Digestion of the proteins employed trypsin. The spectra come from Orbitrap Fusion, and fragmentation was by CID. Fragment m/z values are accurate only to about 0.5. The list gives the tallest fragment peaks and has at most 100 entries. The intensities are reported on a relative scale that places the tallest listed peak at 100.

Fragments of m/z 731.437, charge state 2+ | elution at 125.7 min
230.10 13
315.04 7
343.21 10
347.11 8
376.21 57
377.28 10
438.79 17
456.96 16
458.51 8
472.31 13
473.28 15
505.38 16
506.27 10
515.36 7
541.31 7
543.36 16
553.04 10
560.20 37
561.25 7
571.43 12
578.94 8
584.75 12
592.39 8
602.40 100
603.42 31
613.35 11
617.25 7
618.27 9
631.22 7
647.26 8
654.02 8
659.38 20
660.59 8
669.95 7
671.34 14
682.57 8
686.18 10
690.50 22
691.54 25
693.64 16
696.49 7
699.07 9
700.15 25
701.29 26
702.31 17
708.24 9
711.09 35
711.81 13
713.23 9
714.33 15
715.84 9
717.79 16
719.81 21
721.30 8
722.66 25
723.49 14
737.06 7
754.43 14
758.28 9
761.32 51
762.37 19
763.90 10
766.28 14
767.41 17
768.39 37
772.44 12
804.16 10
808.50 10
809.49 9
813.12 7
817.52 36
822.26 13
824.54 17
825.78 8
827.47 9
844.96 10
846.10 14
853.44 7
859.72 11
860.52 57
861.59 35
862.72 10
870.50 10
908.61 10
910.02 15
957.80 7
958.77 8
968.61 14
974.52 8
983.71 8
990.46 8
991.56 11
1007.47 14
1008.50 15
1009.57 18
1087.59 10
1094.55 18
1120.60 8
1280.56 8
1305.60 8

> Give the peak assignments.
376.21 is y1, 505.38 is y2, 602.40 is y3, 701.29 is y4, 772.44 is y5, 990.46 is y7, 560.20 is y8++, 343.21 is b1, 472.31 is b2, 543.36 is b3, 690.50 is b4, 761.32 is b5, 860.52 is b6, 957.80 is b7, 515.36 is a3, 722.66 is precursor-H2O++, 377.28 is y1 iso1, 603.42 is y3 iso1, 762.37 is b5 iso1, 861.59 is b6 iso1

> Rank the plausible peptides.
[+229.1629]-LEAFAVPEK[+229.1629] [high]